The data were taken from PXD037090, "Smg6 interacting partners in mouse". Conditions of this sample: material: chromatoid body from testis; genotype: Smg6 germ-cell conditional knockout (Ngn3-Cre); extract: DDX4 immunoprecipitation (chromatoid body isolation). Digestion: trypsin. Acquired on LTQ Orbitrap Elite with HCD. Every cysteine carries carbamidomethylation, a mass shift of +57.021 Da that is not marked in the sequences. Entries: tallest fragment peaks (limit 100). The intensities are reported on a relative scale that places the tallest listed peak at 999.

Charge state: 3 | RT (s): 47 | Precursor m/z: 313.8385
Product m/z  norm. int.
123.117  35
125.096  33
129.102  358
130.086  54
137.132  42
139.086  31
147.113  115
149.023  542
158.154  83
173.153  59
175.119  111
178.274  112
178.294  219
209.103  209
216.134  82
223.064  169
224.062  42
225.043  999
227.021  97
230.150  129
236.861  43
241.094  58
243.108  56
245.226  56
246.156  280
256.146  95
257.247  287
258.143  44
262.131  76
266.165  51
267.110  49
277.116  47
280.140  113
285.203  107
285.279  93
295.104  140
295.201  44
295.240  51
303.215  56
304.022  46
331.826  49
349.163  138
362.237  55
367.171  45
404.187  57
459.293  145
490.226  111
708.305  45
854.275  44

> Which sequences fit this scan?
- HAASNPSKK (99%)

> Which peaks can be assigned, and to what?
129.102 = y1-H2O, 130.086 = y1-NH3, 147.113 = y1, 209.103 = b2, 230.150 = y4++, 262.131 = b3-H2O, 280.140 = b3, 349.163 = b4-H2O, 362.237 = y3, 367.171 = b4, 459.293 = y4

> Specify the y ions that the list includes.
y1, y3 and y4.

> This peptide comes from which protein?
Heterogeneous nuclear ribonucleoprotein U-like protein 1 (Hnrnpul1, Q8VDM6), residues 442 to 450.

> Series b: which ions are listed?
b2, b3 and b4.

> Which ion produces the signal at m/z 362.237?
m/z 362.237: y3, the last 3 residues (SKK), charge 1+.